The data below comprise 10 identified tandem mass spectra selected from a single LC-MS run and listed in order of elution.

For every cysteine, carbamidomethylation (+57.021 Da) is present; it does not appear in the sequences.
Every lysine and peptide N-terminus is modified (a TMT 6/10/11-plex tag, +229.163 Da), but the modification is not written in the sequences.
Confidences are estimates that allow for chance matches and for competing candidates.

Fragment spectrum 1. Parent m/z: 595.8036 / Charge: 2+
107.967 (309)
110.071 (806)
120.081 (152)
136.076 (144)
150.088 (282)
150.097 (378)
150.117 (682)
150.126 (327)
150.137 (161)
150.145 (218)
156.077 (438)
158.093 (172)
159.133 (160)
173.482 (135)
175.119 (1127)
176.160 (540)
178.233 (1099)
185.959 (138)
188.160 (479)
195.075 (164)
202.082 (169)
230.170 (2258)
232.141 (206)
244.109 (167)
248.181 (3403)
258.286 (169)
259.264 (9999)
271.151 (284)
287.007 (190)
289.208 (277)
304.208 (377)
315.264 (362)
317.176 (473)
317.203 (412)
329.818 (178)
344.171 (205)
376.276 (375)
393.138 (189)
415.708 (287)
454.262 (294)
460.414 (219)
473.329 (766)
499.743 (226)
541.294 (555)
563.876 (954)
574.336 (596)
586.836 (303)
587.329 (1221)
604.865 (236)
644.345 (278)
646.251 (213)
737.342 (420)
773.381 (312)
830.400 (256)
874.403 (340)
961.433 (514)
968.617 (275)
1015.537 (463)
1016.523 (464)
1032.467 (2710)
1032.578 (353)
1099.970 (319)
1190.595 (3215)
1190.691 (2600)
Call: SHSMTGWR
Confidence: very likely
Interpreted peaks: 110.071 (Imm-H) | 158.093 (y1-17) | 175.119 (y1) | 230.170 (tag ion) | 289.208 (a1) | 317.203 (b1) | 344.171 (y2-17) | 415.708 (b6^2) | 454.262 (b2) | 499.743 (b7-18^2) | 541.294 (b3) | 737.342 (y6) | 773.381 (b5) | 830.400 (b6) | 874.403 (y7) | 1190.595 (precursor)

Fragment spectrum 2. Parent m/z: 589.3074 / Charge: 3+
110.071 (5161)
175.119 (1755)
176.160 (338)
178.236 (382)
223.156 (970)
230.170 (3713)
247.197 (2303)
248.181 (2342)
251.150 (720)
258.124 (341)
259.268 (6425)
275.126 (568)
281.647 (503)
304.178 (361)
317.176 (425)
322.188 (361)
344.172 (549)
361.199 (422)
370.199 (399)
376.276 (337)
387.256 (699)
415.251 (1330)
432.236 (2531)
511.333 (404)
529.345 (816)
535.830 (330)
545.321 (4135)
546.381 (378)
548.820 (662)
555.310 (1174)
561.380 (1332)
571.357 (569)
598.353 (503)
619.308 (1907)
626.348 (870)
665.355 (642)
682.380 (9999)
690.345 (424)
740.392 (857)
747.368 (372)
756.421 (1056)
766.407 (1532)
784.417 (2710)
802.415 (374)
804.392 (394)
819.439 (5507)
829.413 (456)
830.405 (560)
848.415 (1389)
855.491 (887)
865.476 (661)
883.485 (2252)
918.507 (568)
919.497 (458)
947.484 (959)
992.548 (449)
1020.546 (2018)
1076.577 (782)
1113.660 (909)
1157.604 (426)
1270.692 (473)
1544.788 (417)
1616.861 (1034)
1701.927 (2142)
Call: GQM(+15.99)GAGTVHHIAWR
Confidence: near certain
Interpreted peaks: 110.071 (Imm-H) | 175.119 (y1) | 223.156 (internal-HI-28) | 230.170 (tag ion) | 251.150 (internal-HI) | 258.124 (internal-AW) | 275.126 (internal-HH) | 322.188 (internal-HIA) | 344.172 (y2-17) | 361.199 (y2) | 387.256 (a2) | 415.251 (b2) | 432.236 (y3) | 545.321 (y4) | 555.310 (b4-64) | 619.308 (b4) | 626.348 (b5-64) | 665.355 (y5-17) | 682.380 (y5) | 690.345 (b5) | 747.368 (b6) | 784.417 (b7-64) | 802.415 (y6-17) | 819.439 (y6) | 830.405 (b7-18) | 848.415 (b7) | 883.485 (b8-64) | 918.507 (y7) | 947.484 (b8) | 1020.546 (b9-64) | 1076.577 (y9) | 1157.604 (b10-64) | 1270.692 (b11-64)

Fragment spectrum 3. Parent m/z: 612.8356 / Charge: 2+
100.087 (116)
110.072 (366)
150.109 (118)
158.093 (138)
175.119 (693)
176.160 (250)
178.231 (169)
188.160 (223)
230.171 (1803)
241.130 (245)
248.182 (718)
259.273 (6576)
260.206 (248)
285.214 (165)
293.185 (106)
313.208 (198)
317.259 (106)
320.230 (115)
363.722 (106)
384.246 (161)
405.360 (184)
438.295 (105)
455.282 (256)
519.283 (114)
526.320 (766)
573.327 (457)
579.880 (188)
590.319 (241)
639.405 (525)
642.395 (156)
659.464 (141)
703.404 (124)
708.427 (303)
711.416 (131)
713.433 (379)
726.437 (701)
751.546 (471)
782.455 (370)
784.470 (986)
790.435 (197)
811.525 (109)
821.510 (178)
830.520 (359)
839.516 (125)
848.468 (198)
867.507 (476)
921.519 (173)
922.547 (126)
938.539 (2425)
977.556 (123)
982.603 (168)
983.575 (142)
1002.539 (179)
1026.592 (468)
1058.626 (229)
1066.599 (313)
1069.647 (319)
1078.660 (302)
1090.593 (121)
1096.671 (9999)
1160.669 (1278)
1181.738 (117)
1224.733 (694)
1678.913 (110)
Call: M(+15.99)AAAISLM(+15.99)R
Confidence: very likely
Interpreted peaks: 158.093 (y1-17) | 175.119 (y1) | 230.171 (tag ion) | 384.246 (b2-64) | 455.282 (b3-64) | 519.283 (b3) | 526.320 (b4-64) | 590.319 (b4) | 639.405 (b5-64) | 642.395 (y6-64) | 703.404 (b5) | 713.433 (y7-64) | 726.437 (b6-64) | 784.470 (y8-64) | 790.435 (b6) | 839.516 (b7-64) | 848.468 (y8)

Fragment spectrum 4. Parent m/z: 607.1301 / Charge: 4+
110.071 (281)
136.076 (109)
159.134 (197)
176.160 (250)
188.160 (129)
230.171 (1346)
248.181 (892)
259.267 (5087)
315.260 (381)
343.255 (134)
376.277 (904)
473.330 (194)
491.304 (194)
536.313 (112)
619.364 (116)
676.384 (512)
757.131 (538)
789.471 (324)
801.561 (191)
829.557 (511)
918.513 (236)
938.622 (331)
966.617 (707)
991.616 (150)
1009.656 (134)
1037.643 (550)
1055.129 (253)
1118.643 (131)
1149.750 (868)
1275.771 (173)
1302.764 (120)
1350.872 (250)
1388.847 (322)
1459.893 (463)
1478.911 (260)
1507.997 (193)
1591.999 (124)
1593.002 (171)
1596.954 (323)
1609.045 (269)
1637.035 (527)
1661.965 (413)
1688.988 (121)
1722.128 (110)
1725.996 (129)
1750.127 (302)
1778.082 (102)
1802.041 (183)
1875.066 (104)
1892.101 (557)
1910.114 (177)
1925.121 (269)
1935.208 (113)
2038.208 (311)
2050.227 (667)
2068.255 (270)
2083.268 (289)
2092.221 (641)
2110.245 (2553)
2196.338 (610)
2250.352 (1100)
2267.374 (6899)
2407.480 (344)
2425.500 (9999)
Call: IKEHALKELGQDK
Confidence: near certain
Interpreted peaks: 110.071 (Imm-H) | 230.171 (tag ion) | 315.260 (a1) | 343.255 (b1) | 376.277 (y1) | 491.304 (y2) | 619.364 (y3) | 676.384 (y4) | 789.471 (y5) | 801.561 (a3) | 829.557 (b3) | 918.513 (y6) | 938.622 (a4) | 966.617 (b4) | 1275.771 (y7) | 1388.847 (y8) | 1459.893 (y9) | 1507.997 (b7) | 1596.954 (y10) | 1609.045 (a8) | 1637.035 (b8) | 1722.128 (a9) | 1725.996 (y11) | 1750.127 (b9) | 1935.208 (b11) | 2050.227 (b12) | 2083.268 (y12) | 2425.500 (precursor)

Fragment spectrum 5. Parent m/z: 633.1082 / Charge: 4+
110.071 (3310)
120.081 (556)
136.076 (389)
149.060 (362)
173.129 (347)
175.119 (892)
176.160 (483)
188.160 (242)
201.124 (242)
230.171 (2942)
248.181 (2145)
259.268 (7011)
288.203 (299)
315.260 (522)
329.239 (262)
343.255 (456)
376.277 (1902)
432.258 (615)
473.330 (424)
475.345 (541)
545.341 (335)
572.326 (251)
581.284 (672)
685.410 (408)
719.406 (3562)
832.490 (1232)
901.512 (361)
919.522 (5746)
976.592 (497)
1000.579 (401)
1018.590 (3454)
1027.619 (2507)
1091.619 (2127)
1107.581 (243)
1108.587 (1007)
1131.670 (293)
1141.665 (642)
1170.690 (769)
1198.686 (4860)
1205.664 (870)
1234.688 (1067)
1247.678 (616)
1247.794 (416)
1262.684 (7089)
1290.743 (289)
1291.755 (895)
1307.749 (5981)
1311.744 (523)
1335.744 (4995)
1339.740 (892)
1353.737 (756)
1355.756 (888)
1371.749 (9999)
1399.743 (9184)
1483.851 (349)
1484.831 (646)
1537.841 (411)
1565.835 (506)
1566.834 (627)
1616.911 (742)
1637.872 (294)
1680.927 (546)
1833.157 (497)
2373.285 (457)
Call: LM(+15.99)EKNGGGHIVSISSLGSIR
Confidence: near certain
Interpreted peaks: 110.071 (Imm-H) | 175.119 (y1) | 230.171 (tag ion) | 288.203 (y2) | 315.260 (a1) | 343.255 (b1) | 432.258 (y4) | 545.341 (y5) | 719.406 (y7) | 832.490 (y8) | 901.512 (y9-18) | 919.522 (y9) | 976.592 (b4) | 1000.579 (y10-18) | 1018.590 (y10) | 1131.670 (y11) | 1307.749 (y13-18) | 1680.927 (b12-17)

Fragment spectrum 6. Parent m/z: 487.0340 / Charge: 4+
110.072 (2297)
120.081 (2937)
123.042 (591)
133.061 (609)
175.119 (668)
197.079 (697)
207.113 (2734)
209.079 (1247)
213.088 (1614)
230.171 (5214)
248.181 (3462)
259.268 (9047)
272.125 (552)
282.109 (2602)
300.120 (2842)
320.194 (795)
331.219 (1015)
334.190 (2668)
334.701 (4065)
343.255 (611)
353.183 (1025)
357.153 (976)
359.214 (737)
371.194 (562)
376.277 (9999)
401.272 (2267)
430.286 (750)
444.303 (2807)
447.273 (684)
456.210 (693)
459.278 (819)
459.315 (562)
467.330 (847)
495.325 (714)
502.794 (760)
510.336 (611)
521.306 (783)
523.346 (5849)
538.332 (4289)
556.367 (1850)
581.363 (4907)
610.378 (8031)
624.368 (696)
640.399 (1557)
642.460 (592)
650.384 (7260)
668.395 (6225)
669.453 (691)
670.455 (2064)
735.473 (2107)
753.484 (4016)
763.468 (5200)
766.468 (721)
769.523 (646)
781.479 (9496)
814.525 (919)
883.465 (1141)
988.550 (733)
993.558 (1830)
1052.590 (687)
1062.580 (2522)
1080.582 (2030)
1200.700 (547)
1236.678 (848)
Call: TIHSIPDSVGVSFK
Confidence: near certain
Interpreted peaks: 110.072 (Imm-H) | 120.081 (Imm-F) | 213.088 (internal-PD) | 230.171 (tag ion) | 282.109 (internal-PDS-18) | 300.120 (internal-PDS) | 331.219 (b1) | 334.701 (b4^2) | 376.277 (y1) | 444.303 (b2) | 456.210 (internal-PDSVG) | 523.346 (y2) | 581.363 (b3) | 610.378 (y3) | 640.399 (a4) | 650.384 (b4-18) | 668.395 (b4) | 753.484 (a5) | 763.468 (b5-18) | 766.468 (y5) | 781.479 (b5) | 993.558 (b7) | 1052.590 (a8) | 1062.580 (b8-18) | 1080.582 (b8) | 1236.678 (b10)

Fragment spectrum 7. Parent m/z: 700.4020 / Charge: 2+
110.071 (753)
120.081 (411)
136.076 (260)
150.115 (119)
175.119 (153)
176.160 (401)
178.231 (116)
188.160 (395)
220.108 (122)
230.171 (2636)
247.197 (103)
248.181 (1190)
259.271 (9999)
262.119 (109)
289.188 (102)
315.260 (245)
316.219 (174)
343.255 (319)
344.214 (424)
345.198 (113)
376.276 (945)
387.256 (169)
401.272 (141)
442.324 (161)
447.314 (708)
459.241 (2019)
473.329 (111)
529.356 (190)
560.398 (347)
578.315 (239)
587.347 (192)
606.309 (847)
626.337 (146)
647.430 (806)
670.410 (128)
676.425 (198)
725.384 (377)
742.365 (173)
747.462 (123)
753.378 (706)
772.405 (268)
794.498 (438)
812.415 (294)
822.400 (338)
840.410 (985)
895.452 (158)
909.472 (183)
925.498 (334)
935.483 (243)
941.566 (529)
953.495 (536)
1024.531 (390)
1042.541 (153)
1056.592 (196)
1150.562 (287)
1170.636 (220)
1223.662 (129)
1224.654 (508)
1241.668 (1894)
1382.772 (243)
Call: NDFFSLAK
Confidence: near certain
Interpreted peaks: 120.081 (Imm-F) | 230.171 (tag ion) | 316.219 (a1) | 344.214 (b1) | 376.276 (y1) | 447.314 (y2) | 459.241 (b2) | 560.398 (y3) | 578.315 (a3) | 606.309 (b3) | 647.430 (y4) | 725.384 (a4) | 753.378 (b4) | 794.498 (y5) | 812.415 (a5) | 822.400 (b5-18) | 840.410 (b5) | 925.498 (a6) | 935.483 (b6-18) | 941.566 (y6) | 953.495 (b6) | 1024.531 (b7) | 1056.592 (y7)

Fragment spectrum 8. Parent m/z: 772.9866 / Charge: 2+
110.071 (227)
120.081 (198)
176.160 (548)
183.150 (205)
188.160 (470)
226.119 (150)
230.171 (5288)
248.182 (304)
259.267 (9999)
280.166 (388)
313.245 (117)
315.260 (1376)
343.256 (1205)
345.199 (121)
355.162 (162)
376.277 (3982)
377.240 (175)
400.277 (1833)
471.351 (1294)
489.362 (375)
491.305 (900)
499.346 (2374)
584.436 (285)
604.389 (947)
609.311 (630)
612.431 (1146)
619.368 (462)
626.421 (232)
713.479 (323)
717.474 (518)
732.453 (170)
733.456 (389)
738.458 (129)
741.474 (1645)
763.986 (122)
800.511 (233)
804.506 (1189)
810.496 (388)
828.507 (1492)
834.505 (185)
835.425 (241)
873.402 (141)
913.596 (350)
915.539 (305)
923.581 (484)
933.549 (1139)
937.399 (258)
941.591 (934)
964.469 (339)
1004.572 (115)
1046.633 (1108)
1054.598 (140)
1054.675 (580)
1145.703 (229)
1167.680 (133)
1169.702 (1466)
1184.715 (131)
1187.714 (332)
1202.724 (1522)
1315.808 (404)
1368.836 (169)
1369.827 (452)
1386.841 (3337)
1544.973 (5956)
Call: IGVIESLLDK
Confidence: near certain
Interpreted peaks: 230.171 (tag ion) | 315.260 (a1) | 343.256 (b1) | 376.277 (y1) | 400.277 (b2) | 471.351 (a3) | 491.305 (y2) | 499.346 (b3) | 584.436 (a4) | 604.389 (y3) | 612.431 (b4) | 713.479 (a5) | 717.474 (y4) | 741.474 (b5) | 763.986 (precursor-18^2) | 800.511 (a6) | 804.506 (y5) | 810.496 (b6-18) | 828.507 (b6) | 913.596 (a7) | 915.539 (y6-18) | 923.581 (b7-18) | 933.549 (y6) | 941.591 (b7) | 1046.633 (y7) | 1054.675 (b8) | 1145.703 (y8) | 1169.702 (b9) | 1184.715 (y9-18) | 1202.724 (y9) | 1544.973 (precursor)

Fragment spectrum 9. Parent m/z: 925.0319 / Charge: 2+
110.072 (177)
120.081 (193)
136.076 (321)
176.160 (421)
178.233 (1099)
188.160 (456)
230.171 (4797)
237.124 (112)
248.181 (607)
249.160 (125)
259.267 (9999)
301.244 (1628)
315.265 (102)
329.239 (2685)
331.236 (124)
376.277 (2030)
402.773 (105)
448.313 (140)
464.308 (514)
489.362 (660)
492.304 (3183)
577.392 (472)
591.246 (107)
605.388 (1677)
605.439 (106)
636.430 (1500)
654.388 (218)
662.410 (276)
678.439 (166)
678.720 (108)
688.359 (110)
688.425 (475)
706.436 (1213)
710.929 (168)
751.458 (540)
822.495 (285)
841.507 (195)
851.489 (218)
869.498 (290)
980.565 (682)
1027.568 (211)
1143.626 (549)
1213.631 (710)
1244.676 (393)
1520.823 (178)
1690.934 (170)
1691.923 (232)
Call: VYITYGTADFLK
Confidence: near certain
Interpreted peaks: 120.081 (Imm-F) | 136.076 (Imm-Y) | 230.171 (tag ion) | 301.244 (a1) | 329.239 (b1) | 376.277 (y1) | 464.308 (a2) | 489.362 (y2) | 492.304 (b2) | 577.392 (a3) | 605.388 (b3) | 636.430 (y3) | 678.439 (a4) | 688.425 (b4-18) | 706.436 (b4) | 751.458 (y4) | 822.495 (y5) | 841.507 (a5) | 851.489 (b5-18) | 869.498 (b5) | 980.565 (y7) | 1027.568 (b7) | 1143.626 (y8) | 1213.631 (b9) | 1244.676 (y9) | 1520.823 (y11)

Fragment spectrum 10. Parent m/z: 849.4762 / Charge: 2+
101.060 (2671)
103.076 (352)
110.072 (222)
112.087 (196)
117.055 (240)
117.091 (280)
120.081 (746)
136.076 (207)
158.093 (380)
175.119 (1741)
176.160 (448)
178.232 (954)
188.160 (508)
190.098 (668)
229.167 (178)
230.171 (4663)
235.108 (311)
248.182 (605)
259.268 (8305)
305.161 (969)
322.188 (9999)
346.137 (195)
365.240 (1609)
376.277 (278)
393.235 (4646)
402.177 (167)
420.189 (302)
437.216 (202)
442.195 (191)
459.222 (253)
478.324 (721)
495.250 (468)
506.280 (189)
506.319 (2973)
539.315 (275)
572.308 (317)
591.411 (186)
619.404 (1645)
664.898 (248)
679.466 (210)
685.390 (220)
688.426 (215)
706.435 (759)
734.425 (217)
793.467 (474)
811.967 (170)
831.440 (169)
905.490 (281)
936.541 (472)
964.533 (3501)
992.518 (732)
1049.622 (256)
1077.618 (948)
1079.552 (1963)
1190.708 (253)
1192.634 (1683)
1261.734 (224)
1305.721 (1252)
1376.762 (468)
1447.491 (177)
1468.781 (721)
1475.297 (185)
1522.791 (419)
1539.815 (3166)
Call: YIISSGNLLADFR
Confidence: near certain
Interpreted peaks: 112.087 (Imm-R-17) | 120.081 (Imm-F) | 136.076 (Imm-Y) | 158.093 (y1-17) | 175.119 (y1) | 230.171 (tag ion) | 305.161 (y2-17) | 322.188 (y2) | 346.137 (internal-SSGN) | 365.240 (a1) | 393.235 (b1) | 420.189 (y3-17) | 437.216 (y3) | 478.324 (a2) | 506.319 (b2) | 591.411 (a3) | 619.404 (b3) | 688.426 (b4-18) | 706.435 (b4) | 734.425 (y6) | 793.467 (b5) | 831.440 (y7-17) | 905.490 (y8) | 936.541 (a7) | 964.533 (b7) | 992.518 (y9) | 1049.622 (a8) | 1077.618 (b8) | 1079.552 (y10) | 1190.708 (b9) | 1192.634 (y11) | 1261.734 (b10) | 1305.721 (y12) | 1376.762 (b11)

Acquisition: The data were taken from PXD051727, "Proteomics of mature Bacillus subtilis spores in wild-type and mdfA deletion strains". Sample: Bacillus subtilis PY79. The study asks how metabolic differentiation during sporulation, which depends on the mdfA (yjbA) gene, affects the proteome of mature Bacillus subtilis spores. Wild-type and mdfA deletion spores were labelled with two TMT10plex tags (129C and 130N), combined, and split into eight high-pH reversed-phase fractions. Experimental condition: strain: PY79; material: mature spores; extract: high pH reversed-phase peptide fraction; fraction: 6. The protease used was trypsin. Note that the instrument was Orbitrap Fusion.